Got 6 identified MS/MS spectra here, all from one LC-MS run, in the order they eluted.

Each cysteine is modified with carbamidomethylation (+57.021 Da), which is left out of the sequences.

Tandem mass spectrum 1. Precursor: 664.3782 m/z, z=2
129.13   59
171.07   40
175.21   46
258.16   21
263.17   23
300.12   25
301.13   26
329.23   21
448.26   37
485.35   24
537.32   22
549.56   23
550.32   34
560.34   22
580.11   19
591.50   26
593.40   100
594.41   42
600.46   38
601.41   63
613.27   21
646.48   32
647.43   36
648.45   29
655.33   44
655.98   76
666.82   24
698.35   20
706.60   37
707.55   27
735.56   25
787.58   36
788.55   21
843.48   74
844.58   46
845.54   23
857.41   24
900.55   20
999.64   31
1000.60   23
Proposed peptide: KTVGVHLPYTGR (prob. 99%)
Modifications: none | Error: +0.8 ppm | Intensity explained: 42% | Bonds covered: 6 of 11
Peak identities: 175.21 y1 | 329.23 b3 | 485.35 b5 | 591.50 y11-H2O^2 | 593.40 y5 | 594.41 y5 M+1 | 600.46 y11^2 | 655.33 parent-H2O^2 | 706.60 y6 | 735.56 b7 | 843.48 y7 | 844.58 y7 M+1 | 999.64 y9 | 1000.60 y9 M+1

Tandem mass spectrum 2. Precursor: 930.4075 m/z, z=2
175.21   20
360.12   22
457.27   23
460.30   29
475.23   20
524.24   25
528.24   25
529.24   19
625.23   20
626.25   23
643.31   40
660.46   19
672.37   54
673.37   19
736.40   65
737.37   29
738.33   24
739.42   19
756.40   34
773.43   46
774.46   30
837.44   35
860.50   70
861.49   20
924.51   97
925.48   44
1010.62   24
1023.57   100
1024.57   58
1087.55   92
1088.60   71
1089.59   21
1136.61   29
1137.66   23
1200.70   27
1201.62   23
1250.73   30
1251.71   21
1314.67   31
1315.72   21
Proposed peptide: SGNTDANLYSTPDM[+15.9949]TTR (prob. 99%)
Modifications: oxidation on M14 | Error: +0.1 ppm | Intensity explained: 69% | Bonds covered: 10 of 16
Peak identities: 175.21 y1 | 360.12 b4 | 457.27 b5-H2O | 475.23 b5 | 524.24 y4 | 528.24 b6-H2O | 643.31 b7-NH3 | 660.46 b7 | 736.40 y6 | 737.37 y6 M+1 | 756.40 b8-NH3 | 773.43 b8 | 774.46 b8 M+1 | 837.44 y7 | 924.51 y8 | 925.48 y8 M+1 | 1023.57 b10 | 1024.57 b10 M+1 | 1087.55 y9 | 1088.60 y9 M+1 | 1200.70 y10 | 1201.62 y10 M+1 | 1314.67 y11 | 1315.72 y11 M+1

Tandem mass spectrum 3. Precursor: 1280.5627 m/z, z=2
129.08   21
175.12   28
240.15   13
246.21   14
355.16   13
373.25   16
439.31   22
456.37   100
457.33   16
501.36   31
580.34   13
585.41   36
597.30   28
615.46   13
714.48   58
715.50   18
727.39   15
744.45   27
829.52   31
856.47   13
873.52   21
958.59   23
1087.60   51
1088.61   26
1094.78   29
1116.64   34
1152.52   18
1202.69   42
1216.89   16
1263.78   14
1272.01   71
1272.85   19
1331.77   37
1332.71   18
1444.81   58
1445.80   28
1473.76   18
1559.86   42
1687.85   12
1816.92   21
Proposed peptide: KEDKNEEQDLEDEEDEEPLAR (prob. 99%)
Modifications: none | Error: +0.5 ppm | Intensity explained: 90% | Bonds covered: 18 of 20
Peak identities: 175.12 y1 | 240.15 b2-H2O | 246.21 y2 | 355.16 b3-H2O | 373.25 b3 | 439.31 y4-NH3 | 456.37 y4 | 457.33 y4 M+1 | 501.36 b4 | 585.41 y5 | 597.30 b5-H2O | 615.46 b5 | 714.48 y6 | 715.50 y6 M+1 | 727.39 b6-NH3 | 744.45 b6 | 829.52 y7 | 856.47 b7-NH3 | 873.52 b7 | 958.59 y8 | 1087.60 y9 | 1094.78 y18^2 | 1116.64 b9 | 1202.69 y10 | 1216.89 y20^2 | 1272.01 parent-H2O^2 | 1331.77 y11 | 1332.71 y11 M+1 | 1444.81 y12 | 1445.80 y12 M+1 | 1473.76 b12 | 1559.86 y13 | 1687.85 y14 | 1816.92 y15

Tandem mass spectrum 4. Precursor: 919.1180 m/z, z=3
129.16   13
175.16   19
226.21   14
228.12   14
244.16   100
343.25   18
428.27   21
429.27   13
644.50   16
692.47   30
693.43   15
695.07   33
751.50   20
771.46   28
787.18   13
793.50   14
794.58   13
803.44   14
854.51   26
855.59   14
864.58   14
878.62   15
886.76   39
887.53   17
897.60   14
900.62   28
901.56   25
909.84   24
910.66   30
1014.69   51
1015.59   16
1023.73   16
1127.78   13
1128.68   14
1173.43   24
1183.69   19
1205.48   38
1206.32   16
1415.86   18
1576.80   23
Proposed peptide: SSATPGAHTLHGGVDLAGDM[+15.9949]ATPTALYK (prob. 90%)
Modifications: oxidation on M20 | Error: +1.4 ppm | Intensity explained: 32% | Bonds covered: 9 of 27
Peak identities: 129.16 y1-H2O | 175.16 b2 | 228.12 b3-H2O | 692.47 y6 | 693.43 y6 M+1 | 695.07 b15^2 | 751.50 b16^2 | 771.46 y23^3 | 787.18 b17^2 | 793.50 y7 | 864.58 y8 | 1023.73 b22-H2O^2 | 1183.69 y11 | 1205.48 y24^2

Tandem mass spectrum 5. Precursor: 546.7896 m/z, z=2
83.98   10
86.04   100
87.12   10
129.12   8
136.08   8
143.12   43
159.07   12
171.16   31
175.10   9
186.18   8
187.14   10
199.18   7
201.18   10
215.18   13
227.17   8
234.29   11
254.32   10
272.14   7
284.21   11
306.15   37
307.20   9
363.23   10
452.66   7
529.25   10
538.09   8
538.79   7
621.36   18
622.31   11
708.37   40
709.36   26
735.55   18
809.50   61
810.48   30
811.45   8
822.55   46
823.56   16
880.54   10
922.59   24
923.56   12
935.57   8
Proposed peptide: GLLTSSLDMR (prob. 99%)
Modifications: none | Error: +0.1 ppm | Intensity explained: 56% | Bonds covered: 6 of 9
Peak identities: 86.04 immonium L/I | 143.12 a2 | 171.16 b2 | 175.10 y1 | 284.21 b3 | 306.15 y2 | 621.36 y5 | 708.37 y6 | 809.50 y7 | 810.48 y7 M+1 | 922.59 y8 | 923.56 y8 M+1

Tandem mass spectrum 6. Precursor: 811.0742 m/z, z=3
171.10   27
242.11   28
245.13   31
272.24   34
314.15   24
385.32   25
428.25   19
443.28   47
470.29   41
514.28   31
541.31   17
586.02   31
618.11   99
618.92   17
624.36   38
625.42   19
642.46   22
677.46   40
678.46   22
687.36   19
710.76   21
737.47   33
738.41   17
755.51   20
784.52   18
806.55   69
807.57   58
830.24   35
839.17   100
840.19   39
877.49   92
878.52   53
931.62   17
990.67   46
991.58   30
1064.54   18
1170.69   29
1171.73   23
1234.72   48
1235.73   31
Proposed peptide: AVAADLTLPTDEPM[+15.9949]IAEYELPR (prob. 99%)
Modifications: oxidation on M14 | Error: +0.8 ppm | Intensity explained: 67% | Bonds covered: 14 of 21
Peak identities: 171.10 b2 | 242.11 b3 | 272.24 y2 | 385.32 y3 | 428.25 b5 | 514.28 y4 | 541.31 b6 | 618.11 y10^2 | 624.36 b7-H2O | 625.42 b7-H2O M+1 | 642.46 b7 | 677.46 y5 | 678.46 y5 M+1 | 737.47 b8-H2O | 738.41 b8-H2O M+1 | 755.51 b8 | 806.55 y6 | 839.17 y14^2 | 877.49 y7 | 878.52 y7 M+1 | 990.67 y8 | 991.58 y8 M+1 | 1234.72 y10 | 1235.73 y10 M+1

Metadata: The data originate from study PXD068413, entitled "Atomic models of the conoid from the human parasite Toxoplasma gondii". Species sampled: Toxoplasma gondii. Enzymatic digestion was performed using trypsin. Acquired on Orbitrap Eclipse. Fragment tolerance: 0.5 m/z.